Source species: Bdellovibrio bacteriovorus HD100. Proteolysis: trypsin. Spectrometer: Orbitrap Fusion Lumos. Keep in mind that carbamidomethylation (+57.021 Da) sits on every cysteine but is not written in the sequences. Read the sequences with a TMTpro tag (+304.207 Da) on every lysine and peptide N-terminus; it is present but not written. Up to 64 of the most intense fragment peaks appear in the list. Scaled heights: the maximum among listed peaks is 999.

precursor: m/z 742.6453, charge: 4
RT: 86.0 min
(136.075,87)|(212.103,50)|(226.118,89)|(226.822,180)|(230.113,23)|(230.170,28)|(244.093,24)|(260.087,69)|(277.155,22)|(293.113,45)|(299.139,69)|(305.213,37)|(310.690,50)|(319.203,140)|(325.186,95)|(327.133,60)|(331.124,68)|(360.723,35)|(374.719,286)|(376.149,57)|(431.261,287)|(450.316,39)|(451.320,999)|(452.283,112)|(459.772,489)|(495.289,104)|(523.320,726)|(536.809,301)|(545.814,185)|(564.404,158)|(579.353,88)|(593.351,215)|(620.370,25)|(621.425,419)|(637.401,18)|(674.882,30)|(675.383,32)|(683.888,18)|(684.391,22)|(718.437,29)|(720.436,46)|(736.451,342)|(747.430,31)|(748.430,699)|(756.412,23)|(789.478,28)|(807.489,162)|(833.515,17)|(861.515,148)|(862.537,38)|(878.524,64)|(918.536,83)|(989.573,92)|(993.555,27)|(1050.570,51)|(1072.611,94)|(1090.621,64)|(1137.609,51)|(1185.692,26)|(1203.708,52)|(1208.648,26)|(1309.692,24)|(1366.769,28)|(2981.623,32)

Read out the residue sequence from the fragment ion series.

The 4+ precursor at m/z 742.6453 corresponds to a neutral mass of 2966.552 Da.

y series | from C-terminus | start H2O + H+ (19.018):
y1 451.320: +432.302 = K(+304.21)
y2 564.404: +113.084 = L/I
y3 621.425: +57.021 = G
y4 736.451: +115.026 = D
y5 807.489: +71.038 = A
y6 878.524: +71.035 = A
y7 993.555: +115.031 = D
y8 1050.570: +57.015 = G
y9 1137.609: +87.039 = S
y10 1208.648: +71.039 = A
y11 1309.692: +101.044 = T
MH+ exceeds the last y ion by 1657.87, corresponding to an unread stretch

b series read N-terminus first; origin at a proton (1.007):
b1 452.283: +451.276 = F with the terminal +304.21
b2 523.320: +71.037 = A
b3 620.370: +97.050 = P
b4 748.430: +128.060 = Q
b5 861.515: +113.085 = L/I
b6 918.536: +57.021 = G
b7 989.573: +71.037 = A
b8 1090.621: +101.048 = T
b9 1203.708: +113.087 = L/I
b10 1366.769: +163.061 = Y

Joining the ladders at b 1366.769 and y 1309.692: 292.11 = a gap, perhaps E + Y

Putting the steps together: FAPQLGATLY{292.11}TASGDAADGLK. This is not a full sequence. Leu and Ile weigh the same, so both are written L.

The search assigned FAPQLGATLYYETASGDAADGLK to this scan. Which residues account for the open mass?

YE accounts for the 292.11 gap (calc. 292.106).
Whole peptide: calculated 2966.552 Da, measured 2966.552.

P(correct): 0.99
Annotated peaks:
- 136.075: imm. Y
- 212.103: internal GAT-H2O
- 226.118: internal PQ
- 230.113: internal GAT
- 244.093: internal GDA
- 260.087: internal SGD
- 277.155: internal LY
- 293.113: internal YE
- 299.139: internal YY-CO
- 305.213: whole tag
- 327.133: internal YY
- 331.124: internal ASGD
- 451.320: y1
- 452.283: b1
- 523.320: b2
- 564.404: y2
- 620.370: b3
- 621.425: y3
- 718.437: y4-H2O
- 720.436: a4
- 736.451: y4
- 748.430: b4
- 789.478: y5-H2O
- 807.489: y5
- 833.515: a5
- 861.515: b5
- 878.524: y6
- 918.536: b6
- 989.573: b7
- 993.555: y7
- 1050.570: y8
- 1072.611: b8-H2O
- 1090.621: b8
- 1137.609: y9
- 1185.692: b9-H2O
- 1203.708: b9
- 1208.648: y10
- 1309.692: y11
- 1366.769: b10